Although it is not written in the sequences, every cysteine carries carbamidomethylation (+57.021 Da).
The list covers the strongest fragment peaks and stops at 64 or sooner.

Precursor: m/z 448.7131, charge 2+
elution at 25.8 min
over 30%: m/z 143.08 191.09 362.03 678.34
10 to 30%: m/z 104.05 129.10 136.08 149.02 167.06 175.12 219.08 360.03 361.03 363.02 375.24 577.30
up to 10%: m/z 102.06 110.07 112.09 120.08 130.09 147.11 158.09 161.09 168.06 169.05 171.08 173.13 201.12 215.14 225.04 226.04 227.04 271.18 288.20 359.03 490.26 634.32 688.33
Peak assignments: 175.12 is y1 +R, 288.20 is y2 +L, 375.24 is y3 +S, 490.26 is y4 +D, 577.30 is y5 +S, 678.34 is y6 +T, 219.08 is b2 +SM, 158.09 is y1-NH3, 271.18 is y2-NH3, 191.09 is a2, 104.05 is M immonium, 112.09 is R-NH3 immonium
Best match: SMTSDSLR [very high]
Elemental formula: C34H61N11O15S; Monoisotopic mass: 895.4069 Da; Precursor mass error: +5.3 ppm; Matched intensity: 40%; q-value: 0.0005; Source protein: Coagulation factor XIII A chain (F13A1, F6UZI2); Protein positions: 709-716; Termini: one end was not made by the enzyme; Order not shown by the fragments: S1-M2

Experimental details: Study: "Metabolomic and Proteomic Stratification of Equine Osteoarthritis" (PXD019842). The sample was taken from Equus caballus. The sample: material: synovial fluid; extract: ProteoMiner depleted. Digestion of the proteins employed trypsin. The data come from Q Exactive.